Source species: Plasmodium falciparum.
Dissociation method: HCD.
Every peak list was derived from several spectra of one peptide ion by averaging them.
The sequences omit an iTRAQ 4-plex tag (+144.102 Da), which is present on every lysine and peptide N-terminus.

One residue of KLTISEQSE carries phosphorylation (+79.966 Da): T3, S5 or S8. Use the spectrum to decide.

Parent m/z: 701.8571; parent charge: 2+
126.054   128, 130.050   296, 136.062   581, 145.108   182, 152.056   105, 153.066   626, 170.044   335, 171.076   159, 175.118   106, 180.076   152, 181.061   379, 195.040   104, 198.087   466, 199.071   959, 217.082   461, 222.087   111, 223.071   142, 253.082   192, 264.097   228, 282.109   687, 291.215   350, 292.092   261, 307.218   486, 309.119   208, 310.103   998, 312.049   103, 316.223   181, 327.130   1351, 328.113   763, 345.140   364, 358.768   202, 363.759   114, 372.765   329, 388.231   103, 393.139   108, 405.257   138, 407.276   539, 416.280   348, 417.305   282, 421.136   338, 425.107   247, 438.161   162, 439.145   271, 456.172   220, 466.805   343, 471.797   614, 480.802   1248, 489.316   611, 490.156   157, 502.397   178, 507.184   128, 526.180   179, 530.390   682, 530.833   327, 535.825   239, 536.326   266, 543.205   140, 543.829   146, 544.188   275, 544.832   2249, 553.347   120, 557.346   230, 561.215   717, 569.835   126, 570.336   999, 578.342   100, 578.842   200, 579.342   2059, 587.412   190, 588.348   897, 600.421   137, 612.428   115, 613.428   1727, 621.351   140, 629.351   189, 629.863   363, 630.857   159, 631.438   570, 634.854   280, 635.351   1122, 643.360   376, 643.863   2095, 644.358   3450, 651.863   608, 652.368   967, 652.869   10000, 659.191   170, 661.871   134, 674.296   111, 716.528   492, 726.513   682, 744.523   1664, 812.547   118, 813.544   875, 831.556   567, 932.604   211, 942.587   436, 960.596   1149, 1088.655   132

On the basis of b6 2+ at 480.802, b7 2+ at 544.832 and b6 at 960.596, the site that fits is S8, not S5. S8 accounts for b6 2+ at 480.802, b7 2+ at 544.832 and b4 at 744.523, which T3 cannot do. S8 bears the modification, and the peptide is KLTISEQS[+79.9663]E.

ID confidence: 0.99
Annotation:
652.87: prec-H3PO4 2+
544.83: b7 2+
579.34: b8-H3PO4 2+
613.43: b3-H2O
744.52: b4
480.80: b6 2+
960.60: b6
813.54: b5-H2O
561.22: y5-H3PO4
530.39: b2
726.51: b4-H2O
471.80: b6-H2O 2+
631.44: b3
831.56: b5
407.28: b5-H2O 2+
716.53: a4
217.08: y2-H3PO4
942.59: b6-H2O
345.14: y3-H3PO4
416.28: b5 2+
372.77: b4 2+
130.05: y1-H2O
417.31: b1
536.33: b7-H2O 2+ iso1
425.11: y3-H2O
535.83: b7-H2O 2+
932.60: a6
145.11: cleaved tag
502.40: a2
659.19: y5
1088.66: b7
363.76: b4-H2O 2+
674.30: y6-H3PO4